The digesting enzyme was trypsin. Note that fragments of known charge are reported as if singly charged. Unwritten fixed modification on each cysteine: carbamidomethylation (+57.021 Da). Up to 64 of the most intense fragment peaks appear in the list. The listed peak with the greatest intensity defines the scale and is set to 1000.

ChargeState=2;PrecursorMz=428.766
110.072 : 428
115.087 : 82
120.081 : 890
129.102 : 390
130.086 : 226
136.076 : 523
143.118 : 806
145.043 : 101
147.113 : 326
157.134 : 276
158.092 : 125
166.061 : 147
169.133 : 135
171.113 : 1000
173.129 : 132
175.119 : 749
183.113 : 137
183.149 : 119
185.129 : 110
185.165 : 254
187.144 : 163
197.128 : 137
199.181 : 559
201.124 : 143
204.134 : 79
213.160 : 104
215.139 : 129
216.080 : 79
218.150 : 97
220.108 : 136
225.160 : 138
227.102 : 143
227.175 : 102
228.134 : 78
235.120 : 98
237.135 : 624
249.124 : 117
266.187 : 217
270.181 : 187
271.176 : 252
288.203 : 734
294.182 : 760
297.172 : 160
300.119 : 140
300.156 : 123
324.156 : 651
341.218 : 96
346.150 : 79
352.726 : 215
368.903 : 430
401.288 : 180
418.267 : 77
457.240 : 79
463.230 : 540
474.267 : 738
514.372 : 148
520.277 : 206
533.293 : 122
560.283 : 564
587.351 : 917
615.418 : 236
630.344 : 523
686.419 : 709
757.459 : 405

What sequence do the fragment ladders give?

The 2+ precursor ion, m/z 428.766, has neutral mass 855.517 Da.

Starting from water plus a proton (19.018), the y series reads from the C-terminus:
y1 175.119: +156.101 = R
y2 288.203: +113.084 = L/I
y 474.267: +186.064 = a gap (could be W, or A + D, or E + G, in either order)
y 587.351: +113.084 = L/I
y 686.419: +99.068 = V
y 757.459: +71.040 = A
Subtract the last y ion from the whole peptide (MH+): 99.07 = V

b series, N-terminal end first, starting from the mass of a proton (1.007):
b2 171.113: +170.106 = a gap (could be A + V, or G + L/I, in either order)
b3 270.181: +99.068 = V

These singly charged ions give only part of the sequence: VAVL<gap 186.064>LR. I and L are not distinguished.

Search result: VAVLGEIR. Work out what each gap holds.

186.064 Da is GE, whose residues add up to 186.064.
The whole peptide comes to 855.518 Da, against 855.517 measured.

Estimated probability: 0.99
Peak annotations: 171.11 -> b2, 587.35 -> y5, 143.12 -> a2, 294.18 -> y5(2+), 175.12 -> y1, 474.27 -> y4, 288.20 -> y2, 686.42 -> y6, 757.46 -> y7, 271.18 -> y2-NH3, 270.18 -> b3, 158.09 -> y1-NH3, 300.16 -> internal LGE, 341.22 -> internal AVLG, 457.24 -> y4-NH3